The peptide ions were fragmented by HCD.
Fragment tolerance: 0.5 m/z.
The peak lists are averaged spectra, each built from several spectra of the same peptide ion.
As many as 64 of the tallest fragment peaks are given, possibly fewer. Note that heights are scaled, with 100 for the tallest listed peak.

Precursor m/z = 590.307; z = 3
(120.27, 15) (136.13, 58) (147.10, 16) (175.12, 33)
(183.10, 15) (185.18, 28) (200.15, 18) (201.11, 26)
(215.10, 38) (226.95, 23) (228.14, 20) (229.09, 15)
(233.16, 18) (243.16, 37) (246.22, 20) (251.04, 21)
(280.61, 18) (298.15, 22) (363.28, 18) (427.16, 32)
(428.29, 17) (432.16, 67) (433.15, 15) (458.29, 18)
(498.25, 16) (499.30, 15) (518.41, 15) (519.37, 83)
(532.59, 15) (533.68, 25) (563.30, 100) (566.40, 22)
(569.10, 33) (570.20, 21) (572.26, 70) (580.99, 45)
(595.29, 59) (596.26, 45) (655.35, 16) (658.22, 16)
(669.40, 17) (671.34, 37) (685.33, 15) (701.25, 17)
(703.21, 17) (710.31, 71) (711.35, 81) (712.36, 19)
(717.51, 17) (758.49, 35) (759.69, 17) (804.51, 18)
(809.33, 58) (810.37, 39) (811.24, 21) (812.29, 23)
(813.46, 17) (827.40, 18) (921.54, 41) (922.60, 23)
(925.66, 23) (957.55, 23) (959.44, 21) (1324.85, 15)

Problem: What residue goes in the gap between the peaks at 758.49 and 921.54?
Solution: The gap amounts to 163.05; the matching residue is tyrosine (Y) at residue mass 163.06.

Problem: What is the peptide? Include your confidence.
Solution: LNSMPSAFYSVNLVAR
Conf.: high

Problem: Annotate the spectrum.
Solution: 136.13 (imm Y), 175.12 (y1), 200.15 (a2), 246.22 (y2), 298.15 (b3-NH3), 458.29 (y4), 572.26 (y5), 671.34 (y6), 701.25 (b7), 758.49 (y7), 921.54 (y8), 922.60 (y8 M+1)

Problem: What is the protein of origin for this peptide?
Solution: Protoporphyrinogen IX dehydrogenase [quinone] (hemG, P0ACB4), residues 77 to 92.

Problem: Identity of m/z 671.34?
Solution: The identity of the m/z 671.34 peak is y6: the last 6 residues (VNLVAR), charge 1+.